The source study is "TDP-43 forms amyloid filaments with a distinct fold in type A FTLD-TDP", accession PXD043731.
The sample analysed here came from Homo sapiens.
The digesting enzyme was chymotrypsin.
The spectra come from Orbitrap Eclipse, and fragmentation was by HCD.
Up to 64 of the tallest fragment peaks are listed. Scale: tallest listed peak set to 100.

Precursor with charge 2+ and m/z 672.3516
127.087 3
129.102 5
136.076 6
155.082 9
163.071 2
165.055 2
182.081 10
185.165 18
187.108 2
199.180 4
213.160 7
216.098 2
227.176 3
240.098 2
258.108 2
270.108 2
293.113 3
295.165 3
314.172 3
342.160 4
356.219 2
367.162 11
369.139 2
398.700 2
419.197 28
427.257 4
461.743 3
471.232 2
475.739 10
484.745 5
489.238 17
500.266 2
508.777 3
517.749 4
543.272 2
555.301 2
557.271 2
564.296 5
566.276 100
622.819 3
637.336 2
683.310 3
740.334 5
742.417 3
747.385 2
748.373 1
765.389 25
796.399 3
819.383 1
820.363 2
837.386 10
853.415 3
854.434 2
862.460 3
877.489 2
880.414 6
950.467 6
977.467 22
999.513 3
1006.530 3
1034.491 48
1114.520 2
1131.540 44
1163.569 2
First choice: VLPGPDQRADLY (confident)
Monoisotopic mass: 1342.6881 Da; Mass error: +0.4 ppm; Intensity explained: 70%; Bond coverage: 9 of 11; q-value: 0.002; Residues whose order the peaks leave open: R8-D10
Annotation: y10^2 (566.276) | y9 (1034.491) | y10 (1131.540) | y6 (765.389) | y8 (977.467) | a2 (185.165) | y8^2 (489.238) | int PGPD (367.162) | y1 (182.081) | int PG (155.082) | b2 (213.160) | Imm-Y (136.076) | y7 (880.414) | y9^2 (517.749) | int PDQRAD (683.310) | y11^2 (622.819) | y2 (295.165) | int PG-CO (127.087) | int DQRA (471.232) | y5 (637.336) | y10-H2O^2 (557.271) | y10-NH3 (1114.520) | y6-H2O (747.385) | int GPD (270.108)